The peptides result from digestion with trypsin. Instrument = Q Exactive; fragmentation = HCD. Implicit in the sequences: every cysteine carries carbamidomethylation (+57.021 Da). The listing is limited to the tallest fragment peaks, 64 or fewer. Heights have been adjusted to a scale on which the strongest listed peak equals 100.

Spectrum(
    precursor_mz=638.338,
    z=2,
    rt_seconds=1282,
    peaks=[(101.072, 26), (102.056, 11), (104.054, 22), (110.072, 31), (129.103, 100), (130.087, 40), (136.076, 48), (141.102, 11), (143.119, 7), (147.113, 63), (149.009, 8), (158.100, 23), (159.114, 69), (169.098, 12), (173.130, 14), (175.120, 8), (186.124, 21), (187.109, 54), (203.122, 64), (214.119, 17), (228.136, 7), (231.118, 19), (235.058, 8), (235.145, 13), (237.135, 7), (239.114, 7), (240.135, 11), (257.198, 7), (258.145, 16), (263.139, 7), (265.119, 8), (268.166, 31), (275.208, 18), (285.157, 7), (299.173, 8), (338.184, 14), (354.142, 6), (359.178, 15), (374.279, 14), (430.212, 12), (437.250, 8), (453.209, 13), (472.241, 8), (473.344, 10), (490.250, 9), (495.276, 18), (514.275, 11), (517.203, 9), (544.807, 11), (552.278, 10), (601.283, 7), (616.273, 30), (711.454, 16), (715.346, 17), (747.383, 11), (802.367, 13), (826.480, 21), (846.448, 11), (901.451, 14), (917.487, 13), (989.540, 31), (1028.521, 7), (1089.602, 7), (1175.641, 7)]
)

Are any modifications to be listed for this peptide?
No, nothing to report.

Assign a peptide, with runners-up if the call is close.
MVQAVKEDVEK
P(correct): 0.99

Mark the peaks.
{"101.07": "Q immonium", "102.06": "E immonium", "104.05": "M immonium", "129.10": "y1-H2O", "130.09": "y1-NH3", "147.11": "y1", "203.12": "a2", "231.12": "b2", "258.15": "y2-H2O", "299.17": "internal VQA", "359.18": "b3", "430.21": "b4", "472.24": "y4-H2O", "490.25": "y4", "514.28": "y9-H2O++", "601.28": "y5-H2O", "747.38": "y6", "846.45": "y7", "901.45": "b8", "917.49": "y8", "1028.52": "y9-NH3"}
Probably mixed in: VSVYDTHVVKK, 2+, precursor 637.86. Ions: b2 187.11, y2 275.21, y3 374.28, y4 473.34, y6 711.45, b7 802.37, y7 826.48, y8 989.54, y10 1175.64